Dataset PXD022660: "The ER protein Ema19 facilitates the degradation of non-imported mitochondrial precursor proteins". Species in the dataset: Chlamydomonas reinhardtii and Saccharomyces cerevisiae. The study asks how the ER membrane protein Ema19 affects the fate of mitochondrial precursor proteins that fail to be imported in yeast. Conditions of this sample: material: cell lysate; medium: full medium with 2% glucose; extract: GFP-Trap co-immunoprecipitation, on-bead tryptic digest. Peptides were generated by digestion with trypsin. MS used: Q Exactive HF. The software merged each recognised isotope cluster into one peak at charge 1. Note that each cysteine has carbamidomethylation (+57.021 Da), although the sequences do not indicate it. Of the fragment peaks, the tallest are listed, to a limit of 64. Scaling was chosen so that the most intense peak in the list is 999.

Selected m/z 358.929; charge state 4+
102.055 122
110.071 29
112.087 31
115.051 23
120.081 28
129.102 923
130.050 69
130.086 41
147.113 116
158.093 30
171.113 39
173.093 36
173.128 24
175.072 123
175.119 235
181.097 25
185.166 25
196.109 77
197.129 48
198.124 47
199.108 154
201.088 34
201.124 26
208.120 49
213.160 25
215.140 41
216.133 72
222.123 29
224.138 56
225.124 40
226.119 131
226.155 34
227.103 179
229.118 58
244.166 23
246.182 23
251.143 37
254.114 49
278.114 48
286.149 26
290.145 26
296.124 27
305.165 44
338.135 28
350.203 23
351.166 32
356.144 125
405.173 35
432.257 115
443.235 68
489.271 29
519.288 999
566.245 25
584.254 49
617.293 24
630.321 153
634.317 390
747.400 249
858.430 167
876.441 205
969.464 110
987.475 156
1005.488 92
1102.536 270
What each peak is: y1 +R 175.12, y3 +KE 432.26, y4 +S 519.29, y5 +D 634.32, y6 +L 747.40, y7 +E 876.44, y8 +E 1005.49, y9 +P 1102.54, y1-NH3 158.09, y2-H2O 286.15, y3-NH3++ 208.12, y4-H2O++ 251.14, y5-NH3 617.29, y7-H2O 858.43, y8-H2O 987.48, a2 175.07, internal-SK-H2O 198.12, internal-PE-CO 199.11, internal-LD-CO 201.12, internal-SK 216.13, internal-KP 226.16, internal-PE 227.10, internal-LD 229.12, internal-PEE-H2O 338.14, internal-PEE 356.14, internal-PEELD 584.25, Imm-E 102.06, Imm-R-NH3 112.09
Matches: {"DSKPEELDSKER": "very high"}
PTMs: none | Elemental formula: C58H97N17O25 | Calculated monoisotopic mass: 1431.6842 Da | Share of listed intensity explained: 61% | Cleavages seen: 8 of 11 | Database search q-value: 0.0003